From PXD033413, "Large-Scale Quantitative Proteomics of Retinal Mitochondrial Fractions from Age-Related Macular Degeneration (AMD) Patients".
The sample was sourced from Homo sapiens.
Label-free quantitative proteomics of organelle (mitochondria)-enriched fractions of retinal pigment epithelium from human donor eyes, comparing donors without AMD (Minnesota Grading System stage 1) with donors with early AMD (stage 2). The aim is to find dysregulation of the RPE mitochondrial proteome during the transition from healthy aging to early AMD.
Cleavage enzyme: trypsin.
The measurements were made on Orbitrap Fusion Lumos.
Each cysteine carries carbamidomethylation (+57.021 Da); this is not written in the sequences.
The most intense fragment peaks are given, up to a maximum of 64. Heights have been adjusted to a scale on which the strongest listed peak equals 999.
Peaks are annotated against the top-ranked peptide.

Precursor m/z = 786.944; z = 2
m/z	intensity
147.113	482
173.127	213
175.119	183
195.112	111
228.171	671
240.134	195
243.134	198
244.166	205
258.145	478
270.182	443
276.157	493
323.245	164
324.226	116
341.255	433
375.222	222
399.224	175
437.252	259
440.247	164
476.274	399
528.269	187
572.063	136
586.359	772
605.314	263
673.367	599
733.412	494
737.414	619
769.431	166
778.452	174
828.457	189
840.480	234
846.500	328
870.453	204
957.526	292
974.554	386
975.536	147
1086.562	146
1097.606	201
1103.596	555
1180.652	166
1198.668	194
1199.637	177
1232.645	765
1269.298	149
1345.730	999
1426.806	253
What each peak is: 147.113 (y1), 276.157 (y2), 375.222 (y3), 476.274 (y4), 605.314 (y5), 733.412 (y6), 846.500 (y7), 974.554 (y8), 1103.596 (y9), 1232.645 (y10), 1345.730 (y11), 673.367 (y11^2), 737.414 (y12^2), 228.171 (b2), 341.255 (b3), 840.480 (b7), 1097.606 (b9), 1198.668 (b10), 258.145 (y2-18), 957.526 (y8-17), 1086.562 (y9-17), 323.245 (b3-18), 324.226 (b3-17), 1180.652 (b10-18), 243.134 (LE internal)
Putative IDs:
1. VKLEEQLKETVEK | near certain
PTMs: none
Monoisotopic mass: 1571.8770 Da
Cleavages seen: 12 of 12
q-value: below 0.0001
Organism: Homo sapiens
Order not fixed by the main ion series: none